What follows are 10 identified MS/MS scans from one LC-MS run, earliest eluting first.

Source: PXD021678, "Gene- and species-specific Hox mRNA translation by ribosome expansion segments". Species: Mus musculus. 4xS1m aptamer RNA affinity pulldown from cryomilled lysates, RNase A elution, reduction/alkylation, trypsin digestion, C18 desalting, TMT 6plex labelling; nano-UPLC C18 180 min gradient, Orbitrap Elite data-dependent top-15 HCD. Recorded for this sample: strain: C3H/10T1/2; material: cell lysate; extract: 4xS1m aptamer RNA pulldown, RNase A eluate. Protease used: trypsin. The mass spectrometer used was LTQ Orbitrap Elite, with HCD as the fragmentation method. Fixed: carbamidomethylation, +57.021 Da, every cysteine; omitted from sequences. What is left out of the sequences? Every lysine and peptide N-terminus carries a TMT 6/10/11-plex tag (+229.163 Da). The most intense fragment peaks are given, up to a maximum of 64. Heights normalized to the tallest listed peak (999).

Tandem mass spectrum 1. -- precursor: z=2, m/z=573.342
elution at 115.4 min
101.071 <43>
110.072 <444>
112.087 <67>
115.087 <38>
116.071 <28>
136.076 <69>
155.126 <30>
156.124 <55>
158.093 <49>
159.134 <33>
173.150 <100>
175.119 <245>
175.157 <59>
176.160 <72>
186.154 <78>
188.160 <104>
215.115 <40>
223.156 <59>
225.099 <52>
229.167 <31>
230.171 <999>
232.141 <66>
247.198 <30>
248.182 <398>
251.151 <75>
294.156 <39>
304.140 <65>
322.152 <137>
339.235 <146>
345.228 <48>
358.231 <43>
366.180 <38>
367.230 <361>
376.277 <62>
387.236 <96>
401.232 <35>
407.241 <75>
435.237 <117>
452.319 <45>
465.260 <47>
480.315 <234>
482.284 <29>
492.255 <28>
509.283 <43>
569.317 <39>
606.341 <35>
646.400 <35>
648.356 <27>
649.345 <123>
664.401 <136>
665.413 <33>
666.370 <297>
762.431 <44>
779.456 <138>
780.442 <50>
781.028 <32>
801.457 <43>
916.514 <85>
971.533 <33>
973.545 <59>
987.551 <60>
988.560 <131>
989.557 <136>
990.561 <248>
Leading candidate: HLPSHIGR 99%
Fragment assignments: immonium H (110.072); immonium R-17 (112.087); y1-17 (158.093); y1 (175.119); y2-17 (215.115); whole tag (230.171); y2 (232.141); internal-PSH-18 (304.140); internal-PSH (322.152); a1 (339.235); y3 (345.228); b1 (367.230); b5^2+ (401.232); internal-LPSH (435.237); a2 (452.319); y4-17 (465.260); b2 (480.315); y4 (482.284); internal-PSHIG (492.255); y5 (569.317); y6-18 (648.356); y6-17 (649.345); b4 (664.401); y6 (666.370); y7-17 (762.431); y7 (779.456); b5 (801.457)

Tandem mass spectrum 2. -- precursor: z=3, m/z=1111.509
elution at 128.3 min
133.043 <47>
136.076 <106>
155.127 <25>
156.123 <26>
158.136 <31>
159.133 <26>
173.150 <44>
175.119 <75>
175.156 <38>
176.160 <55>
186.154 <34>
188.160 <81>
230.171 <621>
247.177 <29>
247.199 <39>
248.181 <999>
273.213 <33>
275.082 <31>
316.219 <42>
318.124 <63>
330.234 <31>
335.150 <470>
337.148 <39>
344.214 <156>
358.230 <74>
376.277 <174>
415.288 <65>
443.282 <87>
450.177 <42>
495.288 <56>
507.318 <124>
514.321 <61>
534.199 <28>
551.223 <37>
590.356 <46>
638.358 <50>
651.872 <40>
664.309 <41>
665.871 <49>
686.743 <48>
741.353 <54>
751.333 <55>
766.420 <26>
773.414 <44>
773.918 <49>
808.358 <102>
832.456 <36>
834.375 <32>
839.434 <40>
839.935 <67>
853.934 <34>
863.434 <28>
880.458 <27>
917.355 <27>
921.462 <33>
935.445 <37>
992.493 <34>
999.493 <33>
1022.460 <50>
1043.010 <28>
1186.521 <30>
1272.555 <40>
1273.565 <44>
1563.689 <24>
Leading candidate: NVACKNGQTNCYQSYSTM[+15.9949]SITDCR 90%
Fragment assignments: immonium C(cam) (133.043); immonium Y (136.076); y1 (175.119); whole tag (230.171); a1 (316.219); y2-17 (318.124); y2 (335.150); b1 (344.214); a2 (415.288); b2 (443.282); y3 (450.177); b3 (514.321); y4-17 (534.199); y4 (551.223); y5 (664.309); b8^2+ (665.871); b10^2+ (773.414); b10^2+ isotope (773.918); y7-64 (834.375); y9-64 (1022.460); y11-64 (1272.555); y11-64 isotope (1273.565)

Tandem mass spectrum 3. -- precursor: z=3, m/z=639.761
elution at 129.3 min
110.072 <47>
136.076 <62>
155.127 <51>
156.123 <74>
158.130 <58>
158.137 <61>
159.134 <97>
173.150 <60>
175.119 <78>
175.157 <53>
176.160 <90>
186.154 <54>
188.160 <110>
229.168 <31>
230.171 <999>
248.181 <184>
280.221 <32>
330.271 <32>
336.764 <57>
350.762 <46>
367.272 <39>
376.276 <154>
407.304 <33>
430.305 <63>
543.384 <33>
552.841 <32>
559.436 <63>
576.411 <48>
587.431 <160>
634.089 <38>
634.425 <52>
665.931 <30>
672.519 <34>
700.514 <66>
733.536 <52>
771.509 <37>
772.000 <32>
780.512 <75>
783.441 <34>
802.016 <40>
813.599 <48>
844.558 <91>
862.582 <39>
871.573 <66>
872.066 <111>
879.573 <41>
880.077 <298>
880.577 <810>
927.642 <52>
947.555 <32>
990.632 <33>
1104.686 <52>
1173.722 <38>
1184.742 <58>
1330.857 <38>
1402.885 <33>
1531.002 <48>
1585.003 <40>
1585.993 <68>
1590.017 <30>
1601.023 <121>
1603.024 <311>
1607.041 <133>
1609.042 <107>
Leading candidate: KLLNQEKK 99%
Fragment assignments: whole tag (230.171); b2^2+ (350.762); y2^2+ (367.272); y1 (376.276); b3^2+ (407.304); y5^2+ (552.841); a1 (559.436); b1 (587.431); prec-17^3+ (634.089); prec-17^3+ isotope (634.425); y7^2+ (665.931); a2 (672.519); b2 (700.514); y2 (733.536); b7^2+ (771.509); b3 (813.599); y3-18 (844.558); y3 (862.582); b4 (927.642); y4 (990.632); y5 (1104.686); b6 (1184.742); y7 (1330.857)

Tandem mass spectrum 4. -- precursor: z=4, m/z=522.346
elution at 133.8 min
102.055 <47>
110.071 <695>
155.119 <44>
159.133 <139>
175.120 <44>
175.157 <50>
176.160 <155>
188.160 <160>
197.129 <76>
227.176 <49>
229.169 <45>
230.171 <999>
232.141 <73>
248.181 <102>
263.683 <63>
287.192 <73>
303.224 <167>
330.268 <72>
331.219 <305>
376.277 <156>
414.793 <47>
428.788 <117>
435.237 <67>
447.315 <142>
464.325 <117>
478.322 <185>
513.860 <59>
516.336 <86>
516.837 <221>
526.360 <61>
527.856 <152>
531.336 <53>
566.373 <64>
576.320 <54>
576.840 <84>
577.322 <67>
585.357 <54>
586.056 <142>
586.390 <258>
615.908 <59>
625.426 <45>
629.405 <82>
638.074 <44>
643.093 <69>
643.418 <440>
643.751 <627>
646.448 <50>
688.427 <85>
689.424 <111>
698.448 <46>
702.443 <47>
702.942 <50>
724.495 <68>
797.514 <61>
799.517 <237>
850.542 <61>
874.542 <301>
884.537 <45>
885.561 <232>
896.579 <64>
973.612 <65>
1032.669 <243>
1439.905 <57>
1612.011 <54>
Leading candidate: TPAKVVPMKAK 99%
Fragment assignments: whole tag (230.171); a1 (303.224); b1 (331.219); y1 (376.277); b4^2+ (428.788); y2 (447.315); b5^2+ (478.322); y5^2+ (516.837); internal-PAK (526.360); b6^2+ (527.856); y6^2+ (566.373); y10^3+ (586.056); y10^3+ isotope (586.390); y7^2+ (615.908); internal-PAKV (625.426); internal-PAKVV (724.495); y5 (1032.669)

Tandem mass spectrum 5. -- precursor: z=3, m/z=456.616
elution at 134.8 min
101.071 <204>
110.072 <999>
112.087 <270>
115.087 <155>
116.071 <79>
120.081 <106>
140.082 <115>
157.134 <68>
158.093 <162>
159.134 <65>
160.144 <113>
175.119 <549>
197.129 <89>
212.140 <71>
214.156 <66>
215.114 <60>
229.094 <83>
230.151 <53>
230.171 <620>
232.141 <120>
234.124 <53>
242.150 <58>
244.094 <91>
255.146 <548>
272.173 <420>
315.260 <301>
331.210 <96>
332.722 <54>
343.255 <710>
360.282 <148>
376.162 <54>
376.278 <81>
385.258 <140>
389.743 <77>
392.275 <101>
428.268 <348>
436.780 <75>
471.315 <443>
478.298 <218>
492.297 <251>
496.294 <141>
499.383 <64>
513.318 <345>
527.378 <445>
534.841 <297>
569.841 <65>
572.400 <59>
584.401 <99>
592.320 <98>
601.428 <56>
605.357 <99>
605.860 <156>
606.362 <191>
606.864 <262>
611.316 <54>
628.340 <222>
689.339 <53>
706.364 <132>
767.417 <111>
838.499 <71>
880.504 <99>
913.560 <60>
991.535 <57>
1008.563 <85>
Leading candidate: IQLRDQLPR 99%
Fragment assignments: immonium Q (101.071); immonium R-17 (112.087); y1-17 (158.093); y1 (175.119); internal-QL-28 (214.156); whole tag (230.171); internal-QL (242.150); internal-DQ (244.094); y2-17 (255.146); y2 (272.173); a1 (315.260); b1 (343.255); y3 (385.258); b5^2+ (428.268); b2 (471.315); b6^2+ (492.297); y4-17 (496.294); y4 (513.318); b3 (584.401); y5-17 (611.316); y5 (628.340); y6-17 (767.417); b5-17 (838.499); y7-17 (880.504); y8-17 (1008.563)
Another precursor seems to contribute: ILAHNNFVGR, 3+, precursor 457.27. Ions: y2 (232.141); y3 (331.210); b3 (527.378); y5 (592.320); y6 (706.364)

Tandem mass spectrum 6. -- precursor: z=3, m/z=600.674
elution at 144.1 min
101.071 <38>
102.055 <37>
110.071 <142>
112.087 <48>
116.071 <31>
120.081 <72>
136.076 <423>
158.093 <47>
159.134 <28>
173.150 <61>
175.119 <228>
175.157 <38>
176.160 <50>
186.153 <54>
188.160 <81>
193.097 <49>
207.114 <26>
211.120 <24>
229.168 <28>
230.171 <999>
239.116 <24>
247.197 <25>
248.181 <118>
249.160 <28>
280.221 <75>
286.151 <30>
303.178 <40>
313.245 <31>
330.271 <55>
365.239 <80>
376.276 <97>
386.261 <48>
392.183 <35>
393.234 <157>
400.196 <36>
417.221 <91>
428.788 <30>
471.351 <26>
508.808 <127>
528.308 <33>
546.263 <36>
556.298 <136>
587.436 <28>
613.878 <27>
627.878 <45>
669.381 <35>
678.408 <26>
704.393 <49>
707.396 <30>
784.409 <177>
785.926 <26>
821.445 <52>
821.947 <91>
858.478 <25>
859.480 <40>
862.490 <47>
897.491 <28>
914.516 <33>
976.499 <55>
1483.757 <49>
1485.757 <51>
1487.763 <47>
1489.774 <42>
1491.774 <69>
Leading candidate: YYLDLKENQR 99%
Fragment assignments: immonium Q (101.071); immonium E (102.055); immonium R-17 (112.087); immonium Y (136.076); y1-17 (158.093); y1 (175.119); whole tag (230.171); y2-17 (286.151); y2 (303.178); a1 (365.239); internal-YLD (392.183); b1 (393.234); y3-17 (400.196); y3 (417.221); y6^2+ (508.808); a2 (528.308); y4 (546.263); b2 (556.298); b6^2+ (627.878); b3 (669.381); y9^2+ (704.393); b4 (784.409); b5 (897.491)

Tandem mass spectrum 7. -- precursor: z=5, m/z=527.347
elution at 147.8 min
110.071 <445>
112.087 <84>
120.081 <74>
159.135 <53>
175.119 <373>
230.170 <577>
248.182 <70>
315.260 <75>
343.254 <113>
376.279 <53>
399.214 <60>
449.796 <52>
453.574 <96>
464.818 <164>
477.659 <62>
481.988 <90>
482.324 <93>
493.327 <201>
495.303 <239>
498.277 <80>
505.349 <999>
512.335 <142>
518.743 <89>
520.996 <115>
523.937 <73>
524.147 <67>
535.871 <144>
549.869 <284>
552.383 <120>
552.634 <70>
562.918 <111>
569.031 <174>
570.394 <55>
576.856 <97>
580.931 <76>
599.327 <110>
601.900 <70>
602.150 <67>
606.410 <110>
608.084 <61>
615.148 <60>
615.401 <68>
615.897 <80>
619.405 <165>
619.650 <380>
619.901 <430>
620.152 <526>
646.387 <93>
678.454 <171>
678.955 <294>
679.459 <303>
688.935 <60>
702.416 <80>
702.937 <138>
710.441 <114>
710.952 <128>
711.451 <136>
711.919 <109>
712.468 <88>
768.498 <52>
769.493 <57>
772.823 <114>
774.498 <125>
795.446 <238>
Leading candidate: LIKDGLIIRKPVTVHSR 99%
Fragment assignments: immonium H (110.071); immonium R-17 (112.087); y1 (175.119); whole tag (230.170); a1 (315.260); b1 (343.254); y3 (399.214); b4^2+ (464.818); b5^2+ (493.327); y4 (498.277); y11^3+ (512.335); prec-17^5+ (523.937); b6^2+ (549.869); y13^3+ (569.031); y8^2+ (576.856); y5 (599.327); b7^2+ (606.410); y9-17^2+ (646.387); y10-17^2+ (702.937); y10^2+ (711.451); y7 (795.446)

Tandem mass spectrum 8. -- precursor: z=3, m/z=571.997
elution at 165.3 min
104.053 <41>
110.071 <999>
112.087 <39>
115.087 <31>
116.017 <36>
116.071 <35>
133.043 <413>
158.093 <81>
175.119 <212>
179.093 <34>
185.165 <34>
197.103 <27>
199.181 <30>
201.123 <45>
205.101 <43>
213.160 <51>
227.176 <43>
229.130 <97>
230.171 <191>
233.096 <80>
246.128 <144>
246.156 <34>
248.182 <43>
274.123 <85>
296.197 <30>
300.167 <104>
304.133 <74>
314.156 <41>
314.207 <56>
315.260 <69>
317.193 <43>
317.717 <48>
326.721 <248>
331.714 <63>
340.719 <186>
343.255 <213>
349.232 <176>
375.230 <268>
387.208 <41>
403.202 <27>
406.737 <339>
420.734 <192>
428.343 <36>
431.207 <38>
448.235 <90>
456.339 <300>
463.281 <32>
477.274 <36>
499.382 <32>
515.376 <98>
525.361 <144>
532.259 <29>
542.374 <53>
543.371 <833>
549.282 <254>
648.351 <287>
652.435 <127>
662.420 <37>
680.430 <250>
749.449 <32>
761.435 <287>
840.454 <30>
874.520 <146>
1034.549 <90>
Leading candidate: LLSHCLLVTMAAR 99%
Fragment assignments: immonium M (104.053); immonium H (110.071); immonium R-17 (112.087); immonium C(cam) (133.043); y1-17 (158.093); y1 (175.119); internal-LV-28 (185.165); internal-LL-28 (199.181); internal-LS (201.123); internal-TM-28 (205.101); internal-LV (213.160); internal-LL (227.176); y2-17 (229.130); whole tag (230.171); internal-TM (233.096); internal-CL-28 (246.128); y2 (246.156); internal-CL (274.123); internal-LVT-18 (296.197); y3-17 (300.167); internal-TMA (304.133); internal-LVT (314.207); a1 (315.260); y3 (317.193); b4-18^2+ (331.714); b4^2+ (340.719); b1 (343.255); internal-CLL (387.208); internal-VTMA (403.202); b5^2+ (420.734); a2 (428.343); y4-17 (431.207); y4 (448.235); b2 (456.339); b6^2+ (477.274); a3 (515.376); b3-18 (525.361); y5-17 (532.259); b3 (543.371); y5 (549.282); y6 (648.351); a4 (652.435); b4-18 (662.420); b4 (680.430); y7 (761.435); b5 (840.454); y8 (874.520); y9 (1034.549)

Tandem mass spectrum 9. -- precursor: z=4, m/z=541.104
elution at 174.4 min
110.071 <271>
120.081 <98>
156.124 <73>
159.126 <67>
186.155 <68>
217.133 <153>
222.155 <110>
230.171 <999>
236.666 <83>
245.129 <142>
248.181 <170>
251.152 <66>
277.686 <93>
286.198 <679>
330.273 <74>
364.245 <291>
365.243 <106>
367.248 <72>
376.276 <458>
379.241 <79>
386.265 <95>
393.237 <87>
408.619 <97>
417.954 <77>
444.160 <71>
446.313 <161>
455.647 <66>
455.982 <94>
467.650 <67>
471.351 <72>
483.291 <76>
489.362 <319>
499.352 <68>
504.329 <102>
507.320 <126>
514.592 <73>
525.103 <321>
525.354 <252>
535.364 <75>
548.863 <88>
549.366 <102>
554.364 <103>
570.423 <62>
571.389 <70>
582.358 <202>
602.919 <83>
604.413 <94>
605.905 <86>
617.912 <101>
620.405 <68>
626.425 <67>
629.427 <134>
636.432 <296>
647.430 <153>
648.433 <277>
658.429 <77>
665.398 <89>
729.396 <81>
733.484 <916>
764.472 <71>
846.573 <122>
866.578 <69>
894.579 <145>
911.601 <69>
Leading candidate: GRGVM[+15.9949]VLKLPFLK 90%
Fragment assignments: immonium F (120.081); b2^2+ (222.155); whole tag (230.171); y2-17^2+ (236.666); y4^2+ (367.248); y1 (376.276); y2-18 (471.351); b3-17 (483.291); y2 (489.362); prec-64^4+ (525.103); prec-64^4+ isotope (525.354); internal-VLK (570.423); b4-17 (582.358); y3 (636.432); b8^2+ (658.429); b5-17 (729.396); y4 (733.484); y5 (846.573); b7-64 (894.579)

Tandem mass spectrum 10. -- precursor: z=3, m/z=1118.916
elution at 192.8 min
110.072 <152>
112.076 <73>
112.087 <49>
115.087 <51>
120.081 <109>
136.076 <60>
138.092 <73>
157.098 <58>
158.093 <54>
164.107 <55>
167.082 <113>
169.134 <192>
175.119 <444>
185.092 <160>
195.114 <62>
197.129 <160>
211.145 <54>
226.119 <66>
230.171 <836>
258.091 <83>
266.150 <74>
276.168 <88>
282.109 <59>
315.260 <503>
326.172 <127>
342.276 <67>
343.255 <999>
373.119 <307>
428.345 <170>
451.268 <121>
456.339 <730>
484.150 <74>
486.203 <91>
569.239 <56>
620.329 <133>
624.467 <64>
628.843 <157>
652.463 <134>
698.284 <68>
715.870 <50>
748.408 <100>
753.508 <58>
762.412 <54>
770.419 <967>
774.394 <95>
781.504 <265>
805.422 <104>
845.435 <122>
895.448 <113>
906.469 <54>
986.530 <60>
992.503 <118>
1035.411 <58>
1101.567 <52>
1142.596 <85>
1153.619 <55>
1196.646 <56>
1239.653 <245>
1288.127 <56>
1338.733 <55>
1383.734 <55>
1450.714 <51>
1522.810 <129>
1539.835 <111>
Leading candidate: LLPVEPCDLTEGFDPSVPPRTPQEYLR 90%
Fragment assignments: immonium R-17 (112.087); immonium F (120.081); immonium Y (136.076); internal-PS-28 (157.098); y1-17 (158.093); internal-PS-18 (167.082); internal-PV-28 (169.134); y1 (175.119); internal-PS (185.092); internal-PP (195.114); internal-PV (197.129); internal-LP (211.145); internal-PQ (226.119); whole tag (230.171); internal-PC (258.091); a1 (315.260); internal-PVE (326.172); b1 (343.255); internal-PCD (373.119); a2 (428.345); y3 (451.268); b2 (456.339); internal-VEPC (486.203); y10-17^2+ (620.329); a4 (624.467); y10^2+ (628.843); b4 (652.463); internal-PVEPCD (698.284); a5 (753.508); y13^2+ (770.419); b5 (781.504); y6 (805.422); y7 (906.469); y19^2+ (1101.567); y9-17 (1142.596); b8 (1153.619); y10-17 (1239.653); y13-17 (1522.810); y13 (1539.835)